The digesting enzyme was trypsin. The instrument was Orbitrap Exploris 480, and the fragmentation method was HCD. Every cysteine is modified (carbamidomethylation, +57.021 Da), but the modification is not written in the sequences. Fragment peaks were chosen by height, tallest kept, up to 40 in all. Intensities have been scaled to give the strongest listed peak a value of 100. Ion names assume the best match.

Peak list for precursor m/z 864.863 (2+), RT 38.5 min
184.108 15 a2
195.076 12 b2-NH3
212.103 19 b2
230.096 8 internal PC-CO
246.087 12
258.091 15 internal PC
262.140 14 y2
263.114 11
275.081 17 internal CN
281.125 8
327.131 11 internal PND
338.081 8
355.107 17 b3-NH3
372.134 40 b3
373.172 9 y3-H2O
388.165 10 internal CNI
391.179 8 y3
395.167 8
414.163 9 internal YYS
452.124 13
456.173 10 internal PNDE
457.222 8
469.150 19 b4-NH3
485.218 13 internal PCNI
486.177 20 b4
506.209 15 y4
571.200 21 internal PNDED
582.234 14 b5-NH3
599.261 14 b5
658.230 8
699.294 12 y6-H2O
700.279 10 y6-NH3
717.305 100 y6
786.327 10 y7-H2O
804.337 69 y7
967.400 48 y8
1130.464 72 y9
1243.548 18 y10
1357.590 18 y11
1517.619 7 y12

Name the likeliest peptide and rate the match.
* NPCNIYYSPNDEDK [almost certain]

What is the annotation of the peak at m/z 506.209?
You are looking at y4 at m/z 506.209, which corresponds to the last 4 residues (DEDK), charge 1+.

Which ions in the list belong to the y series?
y2, y3, y4, y6, y7, y8, y9, y10, y11 and y12.